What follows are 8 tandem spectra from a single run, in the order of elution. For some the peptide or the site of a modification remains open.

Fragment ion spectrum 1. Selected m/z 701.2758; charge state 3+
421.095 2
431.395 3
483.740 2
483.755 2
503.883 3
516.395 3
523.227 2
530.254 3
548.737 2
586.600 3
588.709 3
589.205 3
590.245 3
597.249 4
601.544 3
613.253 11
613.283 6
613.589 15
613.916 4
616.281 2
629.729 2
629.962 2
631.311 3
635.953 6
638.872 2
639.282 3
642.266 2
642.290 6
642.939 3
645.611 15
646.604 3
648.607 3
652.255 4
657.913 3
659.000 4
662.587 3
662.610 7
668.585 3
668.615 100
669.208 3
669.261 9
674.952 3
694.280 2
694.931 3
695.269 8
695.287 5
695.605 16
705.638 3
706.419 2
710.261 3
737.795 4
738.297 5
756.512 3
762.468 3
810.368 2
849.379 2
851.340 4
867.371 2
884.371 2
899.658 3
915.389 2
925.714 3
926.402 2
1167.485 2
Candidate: S(ph)PAEC(cam)REEHSKT(ph)PEER (0.30); S(ph)PAEC(cam)REEHS(ph)KTPEER (0.25)
Precursor neutral mass: 2100.806 Da
Fragment matches, taking the likeliest candidate:
mz,ion
530.254,y4
926.402,y7
613.253,y14^3
645.611,y15^3
588.709,b9^2
613.283,y5-98
523.227,y8-18^2
737.795,b12-98^2
668.615,prec-98^3
695.269,prec-18^3
695.605,prec-17^3
589.205,b9^2 isotope
613.589,y14^3 isotope
738.297,b12-98^2 isotope

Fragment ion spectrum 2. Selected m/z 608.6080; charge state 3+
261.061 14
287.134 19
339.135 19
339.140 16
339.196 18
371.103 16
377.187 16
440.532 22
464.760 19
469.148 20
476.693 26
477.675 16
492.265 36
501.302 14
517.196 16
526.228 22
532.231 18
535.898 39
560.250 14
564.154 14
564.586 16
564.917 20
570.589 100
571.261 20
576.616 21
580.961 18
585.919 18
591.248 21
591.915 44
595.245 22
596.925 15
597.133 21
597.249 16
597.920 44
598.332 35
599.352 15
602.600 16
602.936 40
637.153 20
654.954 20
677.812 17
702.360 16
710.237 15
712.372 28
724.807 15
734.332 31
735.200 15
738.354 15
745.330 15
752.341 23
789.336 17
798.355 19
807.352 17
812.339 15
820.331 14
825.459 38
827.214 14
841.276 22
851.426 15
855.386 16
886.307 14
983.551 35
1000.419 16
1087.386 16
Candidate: NPEEY(ph)QGTLNSHLNK (0.90)
Theoretical neutral mass: 1822.7887 Da
Precursor mass error: +7.4 ppm
Bond coverage: 6 of 14
Protein: Inhibitor of Bruton tyrosine kinase (IBTK, Q9P2D0)
Species: Homo sapiens
Precursor neutral mass: 1822.802 Da
Fragment matches:
mz,ion
598.332,y5
712.372,y6
825.459,y7
492.265,y9^2
677.812,y11^2
855.386,y14^2
570.589,y14^3
841.276,b6
602.600,prec-18^3
602.936,prec-17^3

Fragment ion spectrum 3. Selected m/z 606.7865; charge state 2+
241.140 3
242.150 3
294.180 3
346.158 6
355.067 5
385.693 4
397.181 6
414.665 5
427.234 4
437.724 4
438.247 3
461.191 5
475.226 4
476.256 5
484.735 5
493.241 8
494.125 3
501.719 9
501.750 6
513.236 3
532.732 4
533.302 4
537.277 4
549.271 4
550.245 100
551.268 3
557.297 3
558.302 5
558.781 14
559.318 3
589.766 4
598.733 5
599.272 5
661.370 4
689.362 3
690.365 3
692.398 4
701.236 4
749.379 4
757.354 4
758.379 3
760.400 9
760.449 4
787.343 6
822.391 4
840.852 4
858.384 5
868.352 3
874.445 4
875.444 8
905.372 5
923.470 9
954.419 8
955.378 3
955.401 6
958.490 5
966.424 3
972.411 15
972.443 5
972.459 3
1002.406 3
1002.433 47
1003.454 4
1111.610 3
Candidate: LPPEY(ph)ASTVR (0.90)
Theoretical neutral mass: 1211.5588 Da
Precursor mass error: -0.3 ppm
Bond coverage: 4 of 9
Protein: Transcription initiation factor TFIID subunit 7 (TAF7, Q15545)
Species: Homo sapiens
Precursor neutral mass: 1211.558 Da
Fragment matches:
mz,ion
533.302,y5
905.372,y7
1002.433,y8
501.719,y8^2
550.245,y9^2

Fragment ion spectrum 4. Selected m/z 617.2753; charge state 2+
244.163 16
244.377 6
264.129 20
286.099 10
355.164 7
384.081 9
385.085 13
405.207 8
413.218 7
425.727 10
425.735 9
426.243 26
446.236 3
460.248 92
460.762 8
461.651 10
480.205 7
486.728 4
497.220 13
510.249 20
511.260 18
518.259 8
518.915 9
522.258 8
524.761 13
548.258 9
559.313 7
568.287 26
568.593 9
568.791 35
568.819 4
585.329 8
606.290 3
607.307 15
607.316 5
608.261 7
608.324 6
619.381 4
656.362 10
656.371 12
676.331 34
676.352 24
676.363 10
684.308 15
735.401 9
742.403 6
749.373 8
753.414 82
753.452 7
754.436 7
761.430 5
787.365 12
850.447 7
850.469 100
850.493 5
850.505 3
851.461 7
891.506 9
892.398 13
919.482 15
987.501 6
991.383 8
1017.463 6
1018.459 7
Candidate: SES(ph)PPPLSDPK (0.99)
Theoretical neutral mass: 1232.5326 Da
Precursor mass error: +2.8 ppm
Bond coverage: 6 of 10
Protein: Bromodomain-containing protein 3 (BRD3, Q15059)
Species: Homo sapiens
Precursor neutral mass: 1232.536 Da
Fragment matches:
mz,ion
244.163,y2
559.313,y5
656.362,y6
753.414,y7
850.469,y8
425.735,y8^2
1017.463,y9
384.081,b3
735.401,y7-18
919.482,y9-98
460.248,y9-98^2
524.761,y10-98^2
286.099,b3-98
480.205,b5-98
892.398,b9-98
568.287,prec-98^2
608.261,prec-18^2
607.307,internal PPPLSD
568.791,prec-98^2 isotope
1018.459,y9 isotope

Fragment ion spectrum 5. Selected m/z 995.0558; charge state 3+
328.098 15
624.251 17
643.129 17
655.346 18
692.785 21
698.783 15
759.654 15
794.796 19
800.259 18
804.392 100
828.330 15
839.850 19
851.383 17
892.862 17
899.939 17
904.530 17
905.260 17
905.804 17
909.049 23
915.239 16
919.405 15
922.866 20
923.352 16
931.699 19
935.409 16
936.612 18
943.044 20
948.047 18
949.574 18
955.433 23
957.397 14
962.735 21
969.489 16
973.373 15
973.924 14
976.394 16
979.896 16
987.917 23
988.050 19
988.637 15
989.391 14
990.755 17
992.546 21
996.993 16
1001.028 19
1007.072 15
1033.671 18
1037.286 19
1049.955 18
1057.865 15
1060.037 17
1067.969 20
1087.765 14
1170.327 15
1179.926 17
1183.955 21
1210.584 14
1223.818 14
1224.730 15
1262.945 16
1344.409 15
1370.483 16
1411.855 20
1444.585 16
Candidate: MEIDESNAGSSKEEAGETS(ph)PADES(ph)GAPK (0.20); MEIDESNAGSSKEEAGET(ph)S(ph)PADESGAPK (0.10); MEIDES(ph)NAGSSKEEAGETS(ph)PADESGAPK (0.05)
Precursor neutral mass: 2982.146 Da
Fragment matches, taking the likeliest candidate:
mz,ion
1370.483,b26^2
922.866,y17-18^2
923.352,y17-17^2
989.391,prec-17^3

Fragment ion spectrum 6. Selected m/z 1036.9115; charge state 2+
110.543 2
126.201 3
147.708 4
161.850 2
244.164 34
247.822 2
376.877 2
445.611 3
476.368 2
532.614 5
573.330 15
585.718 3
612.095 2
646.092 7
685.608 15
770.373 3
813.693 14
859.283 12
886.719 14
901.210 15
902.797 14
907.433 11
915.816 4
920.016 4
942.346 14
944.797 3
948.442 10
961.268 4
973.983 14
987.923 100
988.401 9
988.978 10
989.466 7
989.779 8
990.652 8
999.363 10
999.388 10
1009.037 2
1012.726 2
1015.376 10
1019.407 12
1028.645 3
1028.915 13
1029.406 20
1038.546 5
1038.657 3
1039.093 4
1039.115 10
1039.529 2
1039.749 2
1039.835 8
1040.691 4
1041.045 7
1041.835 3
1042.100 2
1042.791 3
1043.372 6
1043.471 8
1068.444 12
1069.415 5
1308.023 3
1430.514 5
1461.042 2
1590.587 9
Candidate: T(ph)ASETRSEGS(ph)EYEEIPK (0.35); T(ph)ASETRSEGSEY(ph)EEIPK (0.15); TAS(ph)ETRSEGS(ph)EYEEIPK (0.10); TASETRS(ph)EGS(ph)EYEEIPK (0.05)
Precursor neutral mass: 2071.808 Da
Fragment matches, taking the likeliest candidate:
mz,ion
244.164,y2
907.433,y7
942.346,b8
999.388,b9
987.923,prec-98^2

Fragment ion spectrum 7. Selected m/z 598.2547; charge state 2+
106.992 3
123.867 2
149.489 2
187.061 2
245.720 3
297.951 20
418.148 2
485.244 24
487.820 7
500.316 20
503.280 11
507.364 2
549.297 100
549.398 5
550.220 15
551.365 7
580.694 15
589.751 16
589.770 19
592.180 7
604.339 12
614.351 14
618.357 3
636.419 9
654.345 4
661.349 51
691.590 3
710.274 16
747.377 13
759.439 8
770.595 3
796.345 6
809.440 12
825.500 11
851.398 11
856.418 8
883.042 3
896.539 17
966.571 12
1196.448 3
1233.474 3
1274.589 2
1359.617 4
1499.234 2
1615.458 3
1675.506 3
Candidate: GSY(ph)FGTENLK (0.45); GS(ph)YFGTENLK (0.45)
Protein: Nuclear RNA export factor 1 (NXF1, Q9UBU9)
Species: Homo sapiens
Precursor neutral mass: 1194.495 Da
Fragment matches, taking the likeliest candidate:
mz,ion
503.280,y4
604.339,y5
661.349,y6
592.180,b5
589.751,prec-17^2

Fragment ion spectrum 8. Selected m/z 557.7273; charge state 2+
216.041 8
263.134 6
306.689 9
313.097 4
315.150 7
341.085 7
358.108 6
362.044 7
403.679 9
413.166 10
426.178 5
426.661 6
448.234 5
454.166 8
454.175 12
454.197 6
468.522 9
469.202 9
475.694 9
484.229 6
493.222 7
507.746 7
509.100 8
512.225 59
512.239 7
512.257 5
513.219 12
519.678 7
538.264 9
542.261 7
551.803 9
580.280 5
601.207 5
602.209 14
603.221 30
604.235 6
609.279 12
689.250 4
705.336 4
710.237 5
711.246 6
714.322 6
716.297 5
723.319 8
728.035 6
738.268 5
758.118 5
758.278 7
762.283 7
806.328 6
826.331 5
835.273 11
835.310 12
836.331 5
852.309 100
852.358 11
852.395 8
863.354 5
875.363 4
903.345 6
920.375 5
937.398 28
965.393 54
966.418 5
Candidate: NHPYPY(ph)LM (0.98)
Theoretical neutral mass: 1113.4355 Da
Precursor mass error: +4.1 ppm
Bond coverage: 5 of 7
Protein: Transcription elongation factor A protein-like 9 (TCEAL9, Q9UHQ7)
Species: Homo sapiens
Precursor neutral mass: 1113.440 Da
Fragment matches:
mz,ion
603.221,y4
863.354,y6
512.225,b4
609.279,b5
852.309,b6
426.661,b6^2
965.393,b7
835.273,b6-17
484.229,a4
937.398,a7
454.175,internal PY(ph)L
601.207,internal PYPY(ph)
216.041,imm. Y(ph)

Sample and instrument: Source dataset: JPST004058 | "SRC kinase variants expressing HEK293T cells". Organism of origin: Homo sapiens. Sample details: strain: HEK293T; material: cell lysate; extract: TiO2 phosphopeptide enrichment. Proteolysis: trypsin.